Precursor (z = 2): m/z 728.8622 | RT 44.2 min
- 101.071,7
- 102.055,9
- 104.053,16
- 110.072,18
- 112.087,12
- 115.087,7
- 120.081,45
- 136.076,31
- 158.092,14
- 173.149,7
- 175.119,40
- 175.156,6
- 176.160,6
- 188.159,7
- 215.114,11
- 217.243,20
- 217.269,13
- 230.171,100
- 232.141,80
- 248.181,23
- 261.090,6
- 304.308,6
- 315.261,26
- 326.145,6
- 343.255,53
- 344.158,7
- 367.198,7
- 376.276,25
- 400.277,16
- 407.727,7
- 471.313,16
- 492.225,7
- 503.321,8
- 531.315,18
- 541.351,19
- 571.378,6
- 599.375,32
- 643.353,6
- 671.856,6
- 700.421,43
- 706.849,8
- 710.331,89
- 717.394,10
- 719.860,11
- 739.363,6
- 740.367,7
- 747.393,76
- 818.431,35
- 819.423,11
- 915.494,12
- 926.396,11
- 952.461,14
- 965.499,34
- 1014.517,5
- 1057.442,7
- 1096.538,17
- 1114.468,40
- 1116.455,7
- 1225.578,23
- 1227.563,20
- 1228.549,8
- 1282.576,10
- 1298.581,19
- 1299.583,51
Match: [TMT6plex]-LGMTDAFMEGR (very high, 99%)
Molecular formula: C59[13C]4H102N15[15N]O19S2 | Calculated monoisotopic mass: 1455.7053 Da | Precursor error: +3.1 ppm | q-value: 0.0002 | Taxon: Rattus norvegicus | Observed mass: 1455.710 Da
Marked peaks: 175.119 y1, 232.141 y2, 492.225 y4, 710.331 y6, 1057.442 y9, 1114.468 y10, 343.255 b1, 400.277 b2, 531.315 b3, 747.393 b5, 818.431 b6, 965.499 b7, 1096.538 b8, 1225.578 b9, 158.092 y1-NH3, 215.114 y2-NH3, 344.158 y3-NH3, 315.261 a1, 503.321 a3, 719.860 precursor-H2O^2, 261.090 internal-ME, 102.055 imm. E, 104.053 imm. M, 112.087 imm. R-NH3, 120.081 imm. F, 230.171 cleaved tag

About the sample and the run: This one is from Rattus norvegicus. Enzymatic digestion was performed using trypsin. Run on Q Exactive HF, fragmented with HCD.